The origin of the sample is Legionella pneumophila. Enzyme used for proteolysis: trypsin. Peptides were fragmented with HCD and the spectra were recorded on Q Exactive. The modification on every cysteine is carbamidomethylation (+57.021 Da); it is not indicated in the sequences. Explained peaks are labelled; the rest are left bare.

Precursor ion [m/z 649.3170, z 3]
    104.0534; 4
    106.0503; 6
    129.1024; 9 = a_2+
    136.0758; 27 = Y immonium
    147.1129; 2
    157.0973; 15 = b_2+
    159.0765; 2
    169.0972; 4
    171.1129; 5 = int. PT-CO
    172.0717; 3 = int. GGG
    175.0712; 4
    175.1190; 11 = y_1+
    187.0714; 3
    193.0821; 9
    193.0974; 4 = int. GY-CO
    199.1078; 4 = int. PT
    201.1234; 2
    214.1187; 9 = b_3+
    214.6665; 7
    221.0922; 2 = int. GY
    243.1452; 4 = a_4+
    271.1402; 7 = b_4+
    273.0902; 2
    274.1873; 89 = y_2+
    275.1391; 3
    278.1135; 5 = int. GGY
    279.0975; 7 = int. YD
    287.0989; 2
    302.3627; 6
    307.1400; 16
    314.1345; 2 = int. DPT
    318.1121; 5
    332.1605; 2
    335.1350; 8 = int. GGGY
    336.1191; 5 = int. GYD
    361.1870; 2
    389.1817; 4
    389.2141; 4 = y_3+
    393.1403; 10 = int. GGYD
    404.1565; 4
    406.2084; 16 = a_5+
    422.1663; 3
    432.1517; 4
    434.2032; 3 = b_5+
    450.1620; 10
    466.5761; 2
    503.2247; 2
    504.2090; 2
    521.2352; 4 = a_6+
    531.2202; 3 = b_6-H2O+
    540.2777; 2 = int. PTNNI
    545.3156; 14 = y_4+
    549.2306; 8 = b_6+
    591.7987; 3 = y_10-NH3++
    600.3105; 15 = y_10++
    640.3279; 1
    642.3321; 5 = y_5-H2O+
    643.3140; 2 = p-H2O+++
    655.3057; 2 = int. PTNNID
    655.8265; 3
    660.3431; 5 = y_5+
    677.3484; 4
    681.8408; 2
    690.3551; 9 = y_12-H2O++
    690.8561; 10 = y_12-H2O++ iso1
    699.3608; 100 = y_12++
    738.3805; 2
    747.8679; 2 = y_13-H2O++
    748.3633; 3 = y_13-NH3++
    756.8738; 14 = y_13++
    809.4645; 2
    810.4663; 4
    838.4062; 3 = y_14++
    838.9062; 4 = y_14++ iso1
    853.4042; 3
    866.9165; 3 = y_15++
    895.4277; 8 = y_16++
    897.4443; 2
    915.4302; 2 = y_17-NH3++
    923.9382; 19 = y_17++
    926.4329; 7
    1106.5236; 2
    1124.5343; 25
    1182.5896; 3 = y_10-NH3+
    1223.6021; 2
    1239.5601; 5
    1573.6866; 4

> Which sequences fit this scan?
1. VGGGYDPTPTNNIDRDVR | 99%

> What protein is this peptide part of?
Transporter (JBJ86_07890, A0A128XDU8), residues 395 to 412; number of other genes with the same peptide: 1.

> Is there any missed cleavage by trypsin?
Missed cleavages: 1; C-terminal to R15.

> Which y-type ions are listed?
y1, y2, y3, y4, y5, y10, y12, y13, y14, y15, y16 and y17.